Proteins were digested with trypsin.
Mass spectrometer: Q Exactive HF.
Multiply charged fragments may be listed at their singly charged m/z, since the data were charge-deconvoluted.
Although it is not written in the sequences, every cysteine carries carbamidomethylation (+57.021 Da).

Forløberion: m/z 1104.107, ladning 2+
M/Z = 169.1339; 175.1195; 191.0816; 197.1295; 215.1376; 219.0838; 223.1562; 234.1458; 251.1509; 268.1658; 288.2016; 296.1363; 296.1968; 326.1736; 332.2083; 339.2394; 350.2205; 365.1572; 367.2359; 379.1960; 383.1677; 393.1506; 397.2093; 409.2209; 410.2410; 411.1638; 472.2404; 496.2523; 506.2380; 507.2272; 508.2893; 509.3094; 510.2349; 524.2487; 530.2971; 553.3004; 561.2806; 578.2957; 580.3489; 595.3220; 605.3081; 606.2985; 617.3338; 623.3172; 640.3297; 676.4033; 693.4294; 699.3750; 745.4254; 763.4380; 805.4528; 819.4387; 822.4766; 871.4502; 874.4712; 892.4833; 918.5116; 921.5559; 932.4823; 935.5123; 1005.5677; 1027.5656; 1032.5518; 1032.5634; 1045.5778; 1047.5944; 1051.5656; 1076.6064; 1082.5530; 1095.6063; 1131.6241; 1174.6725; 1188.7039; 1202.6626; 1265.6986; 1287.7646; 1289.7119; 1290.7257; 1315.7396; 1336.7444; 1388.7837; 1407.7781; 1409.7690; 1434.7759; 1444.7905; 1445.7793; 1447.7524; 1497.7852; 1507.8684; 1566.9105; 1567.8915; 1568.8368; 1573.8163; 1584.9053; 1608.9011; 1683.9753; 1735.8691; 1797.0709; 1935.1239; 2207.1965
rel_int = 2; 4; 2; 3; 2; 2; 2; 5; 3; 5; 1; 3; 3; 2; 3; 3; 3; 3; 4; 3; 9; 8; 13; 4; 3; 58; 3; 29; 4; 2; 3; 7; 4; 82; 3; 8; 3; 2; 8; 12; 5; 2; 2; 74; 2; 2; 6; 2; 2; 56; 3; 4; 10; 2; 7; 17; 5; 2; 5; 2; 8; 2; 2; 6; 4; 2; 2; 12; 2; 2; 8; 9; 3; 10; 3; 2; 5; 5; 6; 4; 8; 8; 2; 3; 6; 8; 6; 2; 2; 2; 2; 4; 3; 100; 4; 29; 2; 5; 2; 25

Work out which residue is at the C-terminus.
Lysine, i.e. K.

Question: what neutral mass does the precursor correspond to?
2206.199 Da = 2 × (m/z − 1.00728).

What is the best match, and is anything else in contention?
N[Deamidated]GTHIVPVVNVAIEPLGVYSK
ID confidence: 85%
Competing matches: something unlisted 15%

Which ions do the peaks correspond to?
m/z 234.1458: y2
m/z 397.2093: y3
m/z 553.3004: y5
m/z 763.4380: y7
m/z 892.4833: y8
m/z 1005.5677: y9
m/z 1076.6064: y10
m/z 1289.7119: y12
m/z 1388.7837: y13
m/z 1584.9053: y15
m/z 1683.9753: y16
m/z 1797.0709: y17
m/z 411.1638: b4
m/z 524.2487: b5
m/z 623.3172: b6
m/z 819.4387: b8
m/z 918.5116: b9
m/z 1032.5518: b10
m/z 1131.6241: b11
m/z 1202.6626: b12
m/z 1315.7396: b13
m/z 1444.7905: b14
m/z 379.1960: y3-H2O
m/z 745.4254: y7-H2O
m/z 874.4712: y8-H2O
m/z 530.2971: y10-NH3(2+)
m/z 1567.8915: y15-NH3
m/z 393.1506: b4-H2O
m/z 506.2380: b5-H2O
m/z 507.2272: b5-NH3
m/z 605.3081: b6-H2O
m/z 383.1677: a4
m/z 496.2523: a5
m/z 595.3220: a6
m/z 1095.6063: precursor-NH3(2+)
m/z 169.1339: internal VP-CO
m/z 197.1295: internal VP
m/z 223.1562: internal HI-CO
m/z 251.1509: internal HI
m/z 268.1658: internal PLG
m/z 296.1363: internal GTH
m/z 296.1968: internal VPV
m/z 350.2205: internal HIV
m/z 367.2359: internal PLGV
m/z 409.2209: internal GTHI
m/z 410.2410: internal PVVN
m/z 509.3094: internal PVVNV
m/z 580.3489: internal PVVNVA
m/z 617.3338: internal PLGVYS
m/z 1290.7257: y12+i